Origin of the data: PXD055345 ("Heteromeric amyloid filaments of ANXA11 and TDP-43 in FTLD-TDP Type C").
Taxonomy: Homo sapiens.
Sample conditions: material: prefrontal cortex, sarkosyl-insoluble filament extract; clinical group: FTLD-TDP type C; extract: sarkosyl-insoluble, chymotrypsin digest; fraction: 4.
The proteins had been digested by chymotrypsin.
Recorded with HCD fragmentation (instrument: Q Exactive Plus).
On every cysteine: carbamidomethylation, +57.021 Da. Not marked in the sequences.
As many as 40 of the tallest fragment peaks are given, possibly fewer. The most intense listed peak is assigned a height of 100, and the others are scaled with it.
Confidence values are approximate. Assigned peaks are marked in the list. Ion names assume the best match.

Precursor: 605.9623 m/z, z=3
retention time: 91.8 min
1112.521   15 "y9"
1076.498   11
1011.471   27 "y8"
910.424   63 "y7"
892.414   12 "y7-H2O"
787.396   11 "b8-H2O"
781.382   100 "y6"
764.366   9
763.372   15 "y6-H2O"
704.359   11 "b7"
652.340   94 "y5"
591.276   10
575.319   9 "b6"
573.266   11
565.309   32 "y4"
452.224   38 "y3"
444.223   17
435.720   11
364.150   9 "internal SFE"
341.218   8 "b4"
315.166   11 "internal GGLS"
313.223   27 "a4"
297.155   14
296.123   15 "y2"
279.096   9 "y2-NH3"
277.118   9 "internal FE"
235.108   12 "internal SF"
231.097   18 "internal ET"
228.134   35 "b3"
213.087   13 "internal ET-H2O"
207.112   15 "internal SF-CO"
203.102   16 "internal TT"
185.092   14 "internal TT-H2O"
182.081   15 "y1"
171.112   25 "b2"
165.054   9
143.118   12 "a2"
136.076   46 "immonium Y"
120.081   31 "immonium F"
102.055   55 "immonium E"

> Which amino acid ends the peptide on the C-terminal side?
Residue: tyrosine (Y).

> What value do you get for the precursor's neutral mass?
Take the m/z, subtract 1.00728, multiply what remains by 3, and you get 1814.865 Da.

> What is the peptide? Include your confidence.
IGGLSFETTEESLRNY (prob. 99%)